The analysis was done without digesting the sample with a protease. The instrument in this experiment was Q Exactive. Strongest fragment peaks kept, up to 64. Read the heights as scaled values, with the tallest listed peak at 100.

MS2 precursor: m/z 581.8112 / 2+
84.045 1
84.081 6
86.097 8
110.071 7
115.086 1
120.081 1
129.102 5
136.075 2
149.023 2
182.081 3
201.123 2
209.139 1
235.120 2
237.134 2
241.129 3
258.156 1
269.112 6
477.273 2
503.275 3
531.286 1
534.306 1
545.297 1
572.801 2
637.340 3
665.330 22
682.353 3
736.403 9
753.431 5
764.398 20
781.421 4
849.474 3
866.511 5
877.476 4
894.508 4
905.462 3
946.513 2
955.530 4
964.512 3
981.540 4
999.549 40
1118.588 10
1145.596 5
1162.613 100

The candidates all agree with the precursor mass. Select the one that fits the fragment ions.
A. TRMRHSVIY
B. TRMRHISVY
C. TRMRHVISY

C - TRMRHVISY.

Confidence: almost certain, 99%
Peak labels: L/I immonium at 86.097, H immonium at 110.071, Y immonium at 136.075, y_1 at 182.081, b_2-NH3 at 241.129, b_2 at 258.156, y_2 at 269.112, y_8 2+ at 531.286, b_4 at 545.297, precursor-H2O 2+ at 572.801, b_5-NH3 at 665.330, b_5 at 682.353, a_6 at 753.431, b_6-NH3 at 764.398, b_6 at 781.421, a_7 at 866.511, b_7-NH3 at 877.476, b_7 at 894.508, y_7 at 905.462, b_8-NH3 at 964.512, b_8 at 981.540, precursor at 1162.613